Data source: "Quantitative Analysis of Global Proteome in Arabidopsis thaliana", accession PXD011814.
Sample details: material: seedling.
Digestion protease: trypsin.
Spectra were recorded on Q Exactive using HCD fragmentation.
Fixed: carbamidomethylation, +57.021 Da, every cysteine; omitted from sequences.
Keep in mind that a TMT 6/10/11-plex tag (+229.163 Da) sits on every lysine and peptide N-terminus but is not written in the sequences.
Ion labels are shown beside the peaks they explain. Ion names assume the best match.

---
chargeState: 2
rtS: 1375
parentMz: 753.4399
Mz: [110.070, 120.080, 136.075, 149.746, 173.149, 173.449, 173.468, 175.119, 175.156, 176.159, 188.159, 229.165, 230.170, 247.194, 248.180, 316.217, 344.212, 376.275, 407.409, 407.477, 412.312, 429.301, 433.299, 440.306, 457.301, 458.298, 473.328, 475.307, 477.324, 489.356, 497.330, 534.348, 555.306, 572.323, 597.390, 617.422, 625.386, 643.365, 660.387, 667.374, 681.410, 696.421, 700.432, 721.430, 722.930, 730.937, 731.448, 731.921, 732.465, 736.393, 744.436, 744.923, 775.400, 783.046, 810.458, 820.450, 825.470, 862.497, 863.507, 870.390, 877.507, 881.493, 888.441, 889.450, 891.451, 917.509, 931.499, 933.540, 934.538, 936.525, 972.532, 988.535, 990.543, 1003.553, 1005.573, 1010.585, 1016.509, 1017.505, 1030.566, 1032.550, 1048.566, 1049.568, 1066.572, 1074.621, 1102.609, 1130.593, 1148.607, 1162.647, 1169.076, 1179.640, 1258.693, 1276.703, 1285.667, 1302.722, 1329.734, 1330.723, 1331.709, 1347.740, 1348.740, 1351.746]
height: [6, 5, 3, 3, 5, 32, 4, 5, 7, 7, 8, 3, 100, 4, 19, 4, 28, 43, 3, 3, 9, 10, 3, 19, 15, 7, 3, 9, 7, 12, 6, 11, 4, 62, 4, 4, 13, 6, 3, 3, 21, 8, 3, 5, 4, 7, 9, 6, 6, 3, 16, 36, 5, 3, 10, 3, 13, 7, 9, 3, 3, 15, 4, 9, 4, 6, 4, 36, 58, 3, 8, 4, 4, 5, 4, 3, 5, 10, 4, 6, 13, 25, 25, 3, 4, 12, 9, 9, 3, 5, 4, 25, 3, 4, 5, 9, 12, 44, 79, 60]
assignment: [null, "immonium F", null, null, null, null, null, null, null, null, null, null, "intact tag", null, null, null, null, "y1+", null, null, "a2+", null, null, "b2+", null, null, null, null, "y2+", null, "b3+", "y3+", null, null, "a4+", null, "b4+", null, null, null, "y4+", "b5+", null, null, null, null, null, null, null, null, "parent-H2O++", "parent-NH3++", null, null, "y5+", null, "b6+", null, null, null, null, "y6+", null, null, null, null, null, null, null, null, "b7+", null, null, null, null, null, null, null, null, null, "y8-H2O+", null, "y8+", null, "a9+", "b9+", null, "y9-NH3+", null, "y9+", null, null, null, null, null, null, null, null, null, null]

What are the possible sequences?
- PIGQAEFGTK, confident

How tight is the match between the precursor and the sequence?
The calculated m/z equals 753.4400; accordingly, the error equals -0.2 ppm.

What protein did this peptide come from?
Glutamyl-tRNA(Gln) amidotransferase subunit B, chloroplastic/mitochondrial (GATB, Q9FV81), residues 272 to 281.

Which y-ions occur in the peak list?
y1, y2, y3, y4, y5, y6, y8 and y9.

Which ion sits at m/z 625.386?
Ion: b4+. m/z: 625.386. Corresponds to the first 4 residues (PIGQ), charge 1+.